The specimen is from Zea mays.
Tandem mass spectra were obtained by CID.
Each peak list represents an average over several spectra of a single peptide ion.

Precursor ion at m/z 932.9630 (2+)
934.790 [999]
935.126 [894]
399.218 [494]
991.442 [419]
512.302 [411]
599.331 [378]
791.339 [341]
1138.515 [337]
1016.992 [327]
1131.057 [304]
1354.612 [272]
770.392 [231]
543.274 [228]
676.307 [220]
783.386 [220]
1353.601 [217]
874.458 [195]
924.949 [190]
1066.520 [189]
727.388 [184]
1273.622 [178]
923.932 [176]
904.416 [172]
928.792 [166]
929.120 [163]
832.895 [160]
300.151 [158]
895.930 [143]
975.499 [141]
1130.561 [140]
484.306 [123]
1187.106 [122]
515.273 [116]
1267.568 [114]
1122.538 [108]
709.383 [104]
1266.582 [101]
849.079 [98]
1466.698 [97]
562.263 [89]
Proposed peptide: GEIVLSQFSLDNSWNR (99%)
Intensity explained: 49% | Bond coverage: 10 of 15 | Order taken from the database: G1-I3, S13-R16
Fragment ions: 300.151 [b3] | 399.218 [b4] | 484.306 [a5] | 512.302 [b5] | 562.263 [y4] | 599.331 [b6] | 676.307 [y5] | 709.383 [b7-H2O] | 727.388 [b7] | 783.386 [y13++] | 791.339 [y6] | 874.458 [b8] | 895.930 [y15-NH3++] | 904.416 [y7] | 991.442 [y8] | 1138.515 [y9] | 1266.582 [y10] | 1267.568 [y10 isotope] | 1353.601 [y11] | 1354.612 [y11 isotope] | 1466.698 [y12]